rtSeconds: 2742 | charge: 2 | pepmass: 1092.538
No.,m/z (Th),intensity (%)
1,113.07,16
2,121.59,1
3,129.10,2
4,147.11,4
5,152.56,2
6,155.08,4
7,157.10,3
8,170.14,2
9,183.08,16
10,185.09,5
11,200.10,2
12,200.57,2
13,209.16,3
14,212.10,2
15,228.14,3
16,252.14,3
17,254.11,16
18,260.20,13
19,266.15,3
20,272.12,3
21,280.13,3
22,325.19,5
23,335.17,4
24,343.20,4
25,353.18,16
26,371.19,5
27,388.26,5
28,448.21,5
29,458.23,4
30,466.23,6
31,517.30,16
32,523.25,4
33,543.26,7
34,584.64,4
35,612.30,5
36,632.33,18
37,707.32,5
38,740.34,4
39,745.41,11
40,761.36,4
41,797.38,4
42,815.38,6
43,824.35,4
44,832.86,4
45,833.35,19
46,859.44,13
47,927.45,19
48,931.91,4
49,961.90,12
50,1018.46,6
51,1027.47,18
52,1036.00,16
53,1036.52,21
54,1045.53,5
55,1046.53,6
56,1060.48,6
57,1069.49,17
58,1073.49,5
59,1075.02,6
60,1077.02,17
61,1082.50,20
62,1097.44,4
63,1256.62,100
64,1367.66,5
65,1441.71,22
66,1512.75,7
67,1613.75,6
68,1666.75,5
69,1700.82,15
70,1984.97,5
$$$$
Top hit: [+42.0106]-ASPSVSTAGQPNWNLDEQLK, 0.90
Modified residues: acetylation on the N-terminus
Formula: C94H146N26O34
Monoisotopic mass: 2183.0495 Da
Intensity explained: 53%
Backbone bonds with an ion: 13 of 19
Measured neutral mass: 2183.061 Da
Order not shown by the fragments: S2-V5, S6-T7, G9-Q10, P11-N12
Fragment assignments: y1-H2O at 129.10, y1 at 147.11, internal SP-CO at 157.10, b2-H2O at 183.08, internal SP at 185.09, internal PN at 212.10, internal NL at 228.14, internal SPS-H2O at 254.11, y2 at 260.20, internal SPS at 272.12, b3-H2O at 280.13, internal EQL-H2O at 353.18, internal EQL at 371.19, y3 at 388.26, b5-H2O at 466.23, y4 at 517.30, y5 at 632.33, internal PNWNLD at 740.34, y6 at 745.41, y7 at 859.44, y19++ at 1036.00, y8 at 1045.53, y8 M+1 at 1046.53, y10 at 1256.62, y11-NH3 at 1367.66, y12 at 1441.71, y13 at 1512.75, y15 at 1700.82

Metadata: The sample was taken from Homo sapiens. Proteins were cut into peptides with trypsin. Fragmented by HCD.